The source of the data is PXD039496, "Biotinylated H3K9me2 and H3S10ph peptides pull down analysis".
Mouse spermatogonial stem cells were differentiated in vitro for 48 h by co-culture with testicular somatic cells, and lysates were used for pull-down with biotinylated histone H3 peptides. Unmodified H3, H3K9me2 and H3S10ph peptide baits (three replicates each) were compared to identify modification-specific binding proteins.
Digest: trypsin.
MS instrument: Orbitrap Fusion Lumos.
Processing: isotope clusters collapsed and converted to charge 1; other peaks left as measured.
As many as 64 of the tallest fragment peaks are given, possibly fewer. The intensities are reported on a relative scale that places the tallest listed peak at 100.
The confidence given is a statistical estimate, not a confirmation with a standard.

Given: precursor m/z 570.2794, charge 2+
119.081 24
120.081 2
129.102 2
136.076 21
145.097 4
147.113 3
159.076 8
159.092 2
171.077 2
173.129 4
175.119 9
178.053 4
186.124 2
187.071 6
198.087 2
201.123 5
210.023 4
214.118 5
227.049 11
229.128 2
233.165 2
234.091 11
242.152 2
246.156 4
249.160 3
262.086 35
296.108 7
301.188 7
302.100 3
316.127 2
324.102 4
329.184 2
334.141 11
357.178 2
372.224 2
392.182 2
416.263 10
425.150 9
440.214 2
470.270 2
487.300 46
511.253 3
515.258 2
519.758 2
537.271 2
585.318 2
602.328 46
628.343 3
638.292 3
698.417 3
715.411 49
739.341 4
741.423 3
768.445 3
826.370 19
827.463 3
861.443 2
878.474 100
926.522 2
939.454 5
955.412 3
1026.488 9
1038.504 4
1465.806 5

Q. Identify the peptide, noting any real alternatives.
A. TC[Carbamidomethyl]YLDAGLAR
How sure: confident, 99%

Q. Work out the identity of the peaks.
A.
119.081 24 unknown
120.081 2 unknown
129.102 2 unknown
136.076 21 immonium Y
145.097 4 unknown
147.113 3 unknown
159.076 8 internal DA-CO
159.092 2 unknown
171.077 2 unknown
173.129 4 unknown
175.119 9 y1
178.053 4 unknown
186.124 2 unknown
187.071 6 internal DA
198.087 2 unknown
201.123 5 unknown
210.023 4 unknown
214.118 5 unknown
227.049 11 unknown
229.128 2 y2-NH3
233.165 2 unknown
234.091 11 a2
242.152 2 internal AGL
246.156 4 y2
249.160 3 unknown
262.086 35 b2
296.108 7 internal C[Carbamidomethyl]Y-CO
301.188 7 unknown
302.100 3 unknown
316.127 2 unknown
324.102 4 internal C[Carbamidomethyl]Y
329.184 2 unknown
334.141 11 unknown
357.178 2 internal LDAG
372.224 2 unknown
392.182 2 internal YLD
416.263 10 y4
425.150 9 b3
440.214 2 unknown
470.270 2 y5-NH3
487.300 46 y5
511.253 3 unknown
515.258 2 unknown
519.758 2 y9 2+
537.271 2 unknown
585.318 2 unknown
602.328 46 y6
628.343 3 unknown
638.292 3 unknown
698.417 3 unknown
715.411 49 y7
739.341 4 unknown
741.423 3 unknown
768.445 3 unknown
826.370 19 unknown
827.463 3 unknown
861.443 2 y8-NH3
878.474 100 y8
926.522 2 unknown
939.454 5 unknown
955.412 3 unknown
1026.488 9 unknown
1038.504 4 y9
1465.806 5 unknown

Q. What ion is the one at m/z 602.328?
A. The ion y6 accounts for m/z 602.328: the last 6 residues (DAGLAR), charge 1+.